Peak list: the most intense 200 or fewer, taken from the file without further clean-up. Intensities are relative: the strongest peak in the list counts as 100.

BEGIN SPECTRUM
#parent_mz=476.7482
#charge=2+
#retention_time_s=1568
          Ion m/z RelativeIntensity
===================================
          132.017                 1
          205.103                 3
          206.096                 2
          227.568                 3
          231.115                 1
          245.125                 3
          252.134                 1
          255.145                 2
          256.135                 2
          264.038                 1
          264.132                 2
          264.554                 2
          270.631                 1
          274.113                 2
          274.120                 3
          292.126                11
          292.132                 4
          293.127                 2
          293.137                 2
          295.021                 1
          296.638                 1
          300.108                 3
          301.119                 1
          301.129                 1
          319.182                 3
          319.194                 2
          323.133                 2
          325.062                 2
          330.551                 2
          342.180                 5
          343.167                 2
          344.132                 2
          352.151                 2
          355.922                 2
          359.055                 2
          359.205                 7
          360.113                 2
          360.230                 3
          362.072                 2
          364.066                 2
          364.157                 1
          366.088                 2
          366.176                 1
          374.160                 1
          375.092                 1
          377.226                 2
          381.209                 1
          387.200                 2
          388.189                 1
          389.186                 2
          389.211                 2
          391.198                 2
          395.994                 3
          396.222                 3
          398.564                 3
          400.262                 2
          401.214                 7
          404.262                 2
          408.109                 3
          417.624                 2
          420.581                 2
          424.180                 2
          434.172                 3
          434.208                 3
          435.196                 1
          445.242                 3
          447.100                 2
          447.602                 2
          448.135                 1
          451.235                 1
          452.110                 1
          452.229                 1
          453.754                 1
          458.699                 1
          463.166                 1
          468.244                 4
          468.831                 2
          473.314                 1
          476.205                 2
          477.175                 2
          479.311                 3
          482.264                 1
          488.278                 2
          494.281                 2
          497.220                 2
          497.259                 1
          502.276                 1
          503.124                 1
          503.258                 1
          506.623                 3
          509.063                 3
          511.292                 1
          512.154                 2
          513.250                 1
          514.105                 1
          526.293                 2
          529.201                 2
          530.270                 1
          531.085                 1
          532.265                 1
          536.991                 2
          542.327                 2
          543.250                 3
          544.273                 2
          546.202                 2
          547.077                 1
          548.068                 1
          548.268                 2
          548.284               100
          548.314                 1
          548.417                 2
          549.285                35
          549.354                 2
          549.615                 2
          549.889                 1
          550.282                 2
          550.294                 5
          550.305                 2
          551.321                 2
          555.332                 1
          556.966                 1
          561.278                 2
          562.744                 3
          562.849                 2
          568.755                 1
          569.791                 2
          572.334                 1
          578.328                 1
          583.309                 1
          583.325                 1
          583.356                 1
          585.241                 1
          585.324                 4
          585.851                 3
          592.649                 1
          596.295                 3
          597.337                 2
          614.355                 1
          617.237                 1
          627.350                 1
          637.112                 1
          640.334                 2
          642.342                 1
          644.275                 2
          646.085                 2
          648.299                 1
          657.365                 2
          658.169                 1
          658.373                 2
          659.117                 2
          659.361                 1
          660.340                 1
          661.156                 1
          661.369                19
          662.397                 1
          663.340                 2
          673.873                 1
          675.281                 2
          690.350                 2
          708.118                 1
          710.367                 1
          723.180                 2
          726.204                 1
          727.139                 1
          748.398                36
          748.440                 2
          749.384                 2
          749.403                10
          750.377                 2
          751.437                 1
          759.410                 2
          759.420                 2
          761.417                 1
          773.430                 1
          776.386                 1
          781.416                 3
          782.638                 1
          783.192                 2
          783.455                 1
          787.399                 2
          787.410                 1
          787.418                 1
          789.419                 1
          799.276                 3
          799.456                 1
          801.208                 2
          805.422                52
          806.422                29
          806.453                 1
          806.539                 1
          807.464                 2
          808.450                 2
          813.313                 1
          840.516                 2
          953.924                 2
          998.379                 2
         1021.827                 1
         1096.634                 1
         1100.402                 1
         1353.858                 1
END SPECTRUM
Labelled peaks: y3 = 451.235, y4 = 548.284, y5 = 661.369, y6 = 748.398, y7 = 805.422, b3 = 292.132, b6 = 658.373, b7 = 787.410, y3-NH3 = 434.208, y4-H2O = 530.270, b3-H2O = 274.120, b4-H2O = 387.200, a3 = 264.132, a7 = 759.420, b3 iso1 = 293.137, y4 iso1 = 549.285, y6 iso1 = 749.403, y7 iso1 = 806.422
Top candidate: FGSIPREF
Certainty: 99%
Molecular formula: C45H65N11O12
Monoisotopic mass: 951.4814 Da
Protein match: Cytochrome P450 2E1 (Cyp2e1, Q05421)
Organism: Mus musculus
Neutral mass: 951.482 Da
Residues the ladder does not order: none

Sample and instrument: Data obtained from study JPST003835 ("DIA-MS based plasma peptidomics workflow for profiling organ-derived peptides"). The sample material stems from Mus musculus. Was there a digestion step? No, the peptides were measured without protease treatment. Recorded on timsTOF HT.